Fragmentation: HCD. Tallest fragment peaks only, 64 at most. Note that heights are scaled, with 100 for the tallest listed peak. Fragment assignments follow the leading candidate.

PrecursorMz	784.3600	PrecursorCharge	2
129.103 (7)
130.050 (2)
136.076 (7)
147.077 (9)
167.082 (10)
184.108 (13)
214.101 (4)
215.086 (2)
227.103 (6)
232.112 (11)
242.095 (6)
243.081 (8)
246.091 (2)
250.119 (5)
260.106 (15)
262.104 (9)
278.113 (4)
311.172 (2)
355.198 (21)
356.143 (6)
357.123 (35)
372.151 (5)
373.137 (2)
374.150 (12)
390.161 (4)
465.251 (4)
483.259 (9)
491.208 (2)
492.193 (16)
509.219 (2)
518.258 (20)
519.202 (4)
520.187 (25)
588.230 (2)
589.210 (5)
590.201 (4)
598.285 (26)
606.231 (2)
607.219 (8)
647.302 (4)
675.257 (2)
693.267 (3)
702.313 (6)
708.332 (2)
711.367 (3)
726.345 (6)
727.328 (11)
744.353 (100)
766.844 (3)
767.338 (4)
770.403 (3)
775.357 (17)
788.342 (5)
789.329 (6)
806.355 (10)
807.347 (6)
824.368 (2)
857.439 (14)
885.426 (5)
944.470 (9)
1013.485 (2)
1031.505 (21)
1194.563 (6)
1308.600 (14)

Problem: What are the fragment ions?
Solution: y1-NH3 (130.050); imm. Y (136.076); y1 (147.077); internal-PE (227.103); a2 (232.112); b2-H2O (242.095); b2-NH3 (243.081); internal-MN (246.091); internal-NY-CO (250.119); b2 (260.106); y2 (262.104); internal-NY (278.113); internal-PEK (355.198); b3-H2O (356.143); b3-NH3 (357.123); y3-H2O (372.151); y3-NH3 (373.137); b3 (374.150); y3 (390.161); internal-PEKQ (483.259); y4 (518.258); b4-H2O (519.202); b4-NH3 (520.187); internal-PEKQD (598.285); b5-H2O (606.231); b5-NH3 (607.219); y5 (647.302); b6-H2O (693.267); b12-H2O++ (702.313); y6-H2O (726.345); y6-NH3 (727.328); y6 (744.353); precursor-H2O++ (775.357); b7-H2O (806.355); b7 (824.368); y7 (857.439); y8 (944.470); y9-H2O (1013.485); y9 (1031.505); y10 (1194.563); y11 (1308.600)

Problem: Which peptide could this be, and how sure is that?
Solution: QMNYSSLPEKQDQ (secure)

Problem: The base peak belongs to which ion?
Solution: That peak, m/z 744.353, is y6: the last 6 residues (PEKQDQ), charge 1+.

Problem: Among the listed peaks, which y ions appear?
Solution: y1, y2, y3, y4, y5, y6, y7, y8, y9, y10 and y11.